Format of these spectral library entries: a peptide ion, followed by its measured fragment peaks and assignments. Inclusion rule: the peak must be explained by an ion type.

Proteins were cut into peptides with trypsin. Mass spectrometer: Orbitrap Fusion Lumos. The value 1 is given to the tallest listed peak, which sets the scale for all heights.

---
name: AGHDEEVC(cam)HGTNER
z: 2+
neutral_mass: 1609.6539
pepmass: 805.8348
mzs: [175.120, 248.113, 253.093, 266.124, 304.161, 310.114, 381.149, 510.194, 576.269, 639.234, 713.325, 873.358, 972.414, 1101.479, 1230.516, 1345.526]
intensities: [0.258, 0.263, 0.254, 0.423, 0.257, 0.177, 0.399, 0.339, 0.405, 0.198, 0.466, 1.000, 0.348, 0.364, 0.662, 0.823]
ion: ["y1", "b3-H2O", "int. HD", "b3", "y2", "int. GHD", "b4", "b5", "y5", "b6", "y6", "y7", "y8", "y9", "y10", "y11"]
Certainty: 99%